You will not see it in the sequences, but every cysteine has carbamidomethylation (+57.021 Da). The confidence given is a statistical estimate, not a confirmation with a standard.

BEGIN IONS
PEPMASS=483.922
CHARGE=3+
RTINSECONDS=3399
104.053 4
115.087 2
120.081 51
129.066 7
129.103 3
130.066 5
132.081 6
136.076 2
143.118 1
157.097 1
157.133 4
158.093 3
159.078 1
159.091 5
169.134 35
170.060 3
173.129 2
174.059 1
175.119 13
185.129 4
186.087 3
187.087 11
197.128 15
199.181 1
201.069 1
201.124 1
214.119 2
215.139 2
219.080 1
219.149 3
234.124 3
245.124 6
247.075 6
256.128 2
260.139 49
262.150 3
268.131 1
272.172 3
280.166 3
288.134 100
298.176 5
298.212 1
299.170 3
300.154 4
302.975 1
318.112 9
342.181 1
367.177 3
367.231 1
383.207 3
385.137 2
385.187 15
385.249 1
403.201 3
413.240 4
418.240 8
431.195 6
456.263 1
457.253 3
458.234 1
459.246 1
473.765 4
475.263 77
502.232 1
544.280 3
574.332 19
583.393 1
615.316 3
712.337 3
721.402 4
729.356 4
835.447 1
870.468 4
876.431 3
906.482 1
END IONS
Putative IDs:
#1 MDAILANFVGGVSR, probability 99%
Modifications: none | Intensity explained: 43% | Bonds covered: 11 of 13 | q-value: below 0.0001 | From protein: Aldehyde dehydrogenase (FRAAL6022, Q0RD28) | Protein positions: 1-14 | Organism: Frankia alni | Residues the ladder does not order: M1-D2, G11-V12
Assignments:
y1	175.119
y2	262.150
y4	418.240
y5	475.263
y6	574.332
y7	721.402
y8	835.447
y9	906.482
b2	247.075
b3	318.112
b4	431.195
b5	544.280
b6	615.316
b7	729.356
b8	876.431
y1-NH3	158.093
y2-NH3	245.124
y5-H2O	457.253
y5-NH3	458.234
b7-NH3	712.337
a2	219.080
a4	403.201
int(VGG)	214.119
int(AIL)	298.212
int(LAN)	299.170
int(DAI)	300.154
int(DAIL)	413.240
M immonium	104.053
F immonium	120.081

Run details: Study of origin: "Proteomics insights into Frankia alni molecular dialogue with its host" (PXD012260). The sample derives from Frankia alni ACN14a. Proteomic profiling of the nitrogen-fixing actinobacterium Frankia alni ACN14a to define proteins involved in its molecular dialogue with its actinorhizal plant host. Recorded for this sample: strain: ACN14a. Enzyme used for proteolysis: trypsin. Run on Q Exactive.